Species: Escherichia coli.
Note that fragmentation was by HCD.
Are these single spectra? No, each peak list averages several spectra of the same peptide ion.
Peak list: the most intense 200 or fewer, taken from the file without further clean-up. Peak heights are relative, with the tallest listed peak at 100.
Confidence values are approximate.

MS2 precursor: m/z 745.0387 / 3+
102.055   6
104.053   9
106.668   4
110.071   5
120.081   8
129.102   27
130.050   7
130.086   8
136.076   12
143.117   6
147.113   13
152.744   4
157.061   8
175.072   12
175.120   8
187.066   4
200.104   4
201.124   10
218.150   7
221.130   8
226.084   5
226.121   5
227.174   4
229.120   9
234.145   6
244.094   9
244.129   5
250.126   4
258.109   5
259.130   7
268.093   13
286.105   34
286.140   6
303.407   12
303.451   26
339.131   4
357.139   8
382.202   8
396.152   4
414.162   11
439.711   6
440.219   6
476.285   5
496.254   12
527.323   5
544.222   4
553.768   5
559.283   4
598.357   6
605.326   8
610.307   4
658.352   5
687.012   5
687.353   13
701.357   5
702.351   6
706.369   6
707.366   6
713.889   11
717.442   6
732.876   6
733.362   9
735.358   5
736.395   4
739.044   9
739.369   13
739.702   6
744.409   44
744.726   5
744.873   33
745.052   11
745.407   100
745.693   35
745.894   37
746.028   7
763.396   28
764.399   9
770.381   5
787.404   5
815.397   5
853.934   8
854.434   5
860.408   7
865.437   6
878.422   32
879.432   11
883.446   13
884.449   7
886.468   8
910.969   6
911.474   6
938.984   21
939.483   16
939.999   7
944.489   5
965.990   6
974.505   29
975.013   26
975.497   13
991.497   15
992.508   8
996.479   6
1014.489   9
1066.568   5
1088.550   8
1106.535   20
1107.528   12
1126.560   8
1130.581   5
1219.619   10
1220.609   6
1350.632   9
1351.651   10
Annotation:
| m/z | ion |
|---|---|
| 147.11 | y1 |
| 234.15 | y2 |
| 476.29 | y4 |
| 605.33 | y5 |
| 706.37 | y6 |
| 763.40 | y7 |
| 382.20 | y7^2 |
| 878.42 | y8 |
| 439.71 | y8^2 |
| 991.50 | y9 |
| 496.25 | y9^2 |
| 1106.54 | y10 |
| 553.77 | y10^2 |
| 1219.62 | y11 |
| 610.31 | y11^2 |
| 1350.63 | y12 |
| 853.93 | y15^2 |
| 938.98 | y17^2 |
| 974.51 | y18^2 |
| 286.11 | b2 |
| 357.14 | b3 |
| 414.16 | b4 |
| 770.38 | b7 |
| 883.45 | b8 |
| 1014.49 | b9 |
| 129.10 | y1-18 |
| 130.09 | y1-17 |
| 860.41 | y8-18 |
| 787.40 | y14-18^2 |
| 965.99 | y18-17^2 |
| 268.09 | b2-18 |
| 339.13 | b3-18 |
| 396.15 | b4-18 |
| 865.44 | b8-18 |
| 996.48 | b9-18 |
| 130.05 | a1 |
| 258.11 | a2 |
| 739.04 | p-18^3 |
| 739.37 | p-17^3 |
| 200.10 | internal-QA |
| 201.12 | internal-ID-28 |
| 226.08 | internal-EN-18 |
| 229.12 | internal-ID |
| 244.09 | internal-EN |
| 244.13 | internal-DK |
| 286.14 | internal-GID |
| 102.06 | imm(E) |
| 104.05 | imm(M) |
| 440.22 | y8^2 M+1 |
| 707.37 | y6 M+1 |
| 739.70 | p-17^3 M+1 |
| 764.40 | y7 M+1 |
| 854.43 | y15^2 M+1 |
| 879.43 | y8 M+1 |
| 884.45 | b8 M+1 |
| 939.48 | y17^2 M+1 |
| 940.00 | y17^2 M+2 |
| 975.01 | y18^2 M+1 |
| 992.51 | y9 M+1 |
| 1107.53 | y10 M+1 |
| 1220.61 | y11 M+1 |
| 1351.65 | y12 M+1 |
Rank 1: [Acetyl]-DQAGIDKIMIDLDGTENKSK (confident, 99%)
Mods: acetylation on the N-terminus | Formula: C93H157N25O36S | Monoisotopic mass: 2232.0944 Da | Intensity explained: 53% | Backbone bonds with an ion: 16 of 19 | Order not shown by the fragments: D1-Q2, D6-K7, N17-K18